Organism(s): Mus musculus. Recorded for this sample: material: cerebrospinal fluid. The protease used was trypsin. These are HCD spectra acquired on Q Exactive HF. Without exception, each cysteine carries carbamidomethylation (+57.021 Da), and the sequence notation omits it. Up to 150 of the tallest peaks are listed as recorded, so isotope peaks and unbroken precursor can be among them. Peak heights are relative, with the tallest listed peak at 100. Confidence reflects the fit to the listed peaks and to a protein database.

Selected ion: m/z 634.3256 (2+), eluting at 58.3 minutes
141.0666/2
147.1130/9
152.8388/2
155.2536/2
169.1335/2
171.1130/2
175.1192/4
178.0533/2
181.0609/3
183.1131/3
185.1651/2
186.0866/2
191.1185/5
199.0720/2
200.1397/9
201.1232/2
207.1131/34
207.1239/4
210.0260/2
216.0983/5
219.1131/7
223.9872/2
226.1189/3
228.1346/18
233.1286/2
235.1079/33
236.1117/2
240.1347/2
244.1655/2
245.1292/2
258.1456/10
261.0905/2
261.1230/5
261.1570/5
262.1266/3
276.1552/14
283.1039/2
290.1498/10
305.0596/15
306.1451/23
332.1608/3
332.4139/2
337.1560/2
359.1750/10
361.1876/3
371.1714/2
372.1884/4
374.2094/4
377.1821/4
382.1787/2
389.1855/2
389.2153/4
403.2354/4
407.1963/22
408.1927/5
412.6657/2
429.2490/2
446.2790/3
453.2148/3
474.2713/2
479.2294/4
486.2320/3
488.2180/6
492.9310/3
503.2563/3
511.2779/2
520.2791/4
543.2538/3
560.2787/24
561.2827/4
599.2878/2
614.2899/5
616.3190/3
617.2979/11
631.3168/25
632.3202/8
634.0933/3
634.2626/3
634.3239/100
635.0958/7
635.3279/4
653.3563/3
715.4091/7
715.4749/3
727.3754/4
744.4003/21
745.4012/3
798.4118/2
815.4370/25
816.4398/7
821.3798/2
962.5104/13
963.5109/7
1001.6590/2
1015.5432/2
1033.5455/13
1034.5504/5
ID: AYAFALAGNQNK
Reliability: confident, 99%
Mods: none; Molecular formula: C57H86N16O17; Calculated monoisotopic mass: 1266.6357 Da; Matched intensity: 61%; Backbone bonds with an ion: 10 of 11; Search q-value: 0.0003; Taxon: Mus musculus; Precursor neutral mass: 1266.637 Da; Peptide ends: one end was not made by the enzyme; Order not shown by the fragments: A1-Y2
What each peak is: p++ at 634.3239; a2 at 207.1131; b2 at 235.1079; y8 at 815.4370; y6 at 631.3168; y5 at 560.2787; b3 at 306.1451; y7 at 744.4003; y10 at 1033.5455; y9 at 962.5104; AFA internal at 290.1498; y1 at 147.1130; y6 isotope at 632.3202; y8 isotope at 816.4398; AF internal at 219.1131; y9 isotope at 963.5109; AF-CO internal at 191.1185; y2 at 261.1570; y6-NH3 at 614.2899; y10 isotope at 1034.5504; y7-NH3 at 727.3754; y3 at 389.2153; y5 isotope at 561.2827; AFAL internal at 403.2354; y3-NH3 at 372.1884; y7 isotope at 745.4012; y4 at 503.2563; y5-NH3 at 543.2538; b4 at 453.2148; y4-NH3 at 486.2320; YAF internal at 382.1787; y8-NH3 at 798.4118; b2 isotope at 236.1117